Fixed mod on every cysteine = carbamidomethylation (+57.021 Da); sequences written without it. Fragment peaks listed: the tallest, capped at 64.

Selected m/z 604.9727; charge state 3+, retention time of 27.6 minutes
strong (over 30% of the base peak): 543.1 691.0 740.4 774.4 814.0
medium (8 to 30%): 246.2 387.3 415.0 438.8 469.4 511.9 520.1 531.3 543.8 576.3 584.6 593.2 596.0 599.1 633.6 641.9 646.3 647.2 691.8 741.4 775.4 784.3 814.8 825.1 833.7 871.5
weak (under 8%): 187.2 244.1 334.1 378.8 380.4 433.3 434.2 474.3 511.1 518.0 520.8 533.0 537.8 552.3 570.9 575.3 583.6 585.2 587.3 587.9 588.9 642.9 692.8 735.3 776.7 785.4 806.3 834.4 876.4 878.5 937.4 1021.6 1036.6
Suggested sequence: ADFVDKVTYQDGVEVK - 0.99
Mods: none; Calculated mass: 1811.8941 Da; Explained intensity: 61%; Bond coverage: 11 of 15; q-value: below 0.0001; Neutral mass: 1811.896 Da; Residues the ladder does not order: K6-T8, V13-E14, V15-K16
Peak annotations: y14^2 (814.0) | y12^2 (691.0) | y14^3 (543.1) | y13^2 (740.4) | y7 (774.4) | y6 (646.3) | b10^2 (584.6) | y8^2 (469.4) | precursor-18^3 (599.1) | b11^2 (641.9) | y5 (531.3) | b15-18^2 (825.1) | y15^2 (871.5) | b8^2 (438.8) | b14^2 (784.3) | y2 (246.2) | y11^2 (633.6) | b4 (433.3) | y8 (937.4) | b8 (876.4) | b3 (334.1) | y4 (474.3) | b2 (187.2)

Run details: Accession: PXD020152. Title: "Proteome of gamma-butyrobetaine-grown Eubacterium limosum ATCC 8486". The sample was sourced from Eubacterium limosum. The sample was digested using trypsin. Instrument used: Orbitrap Fusion. The fragment scans are low resolution (about ±0.5 m/z).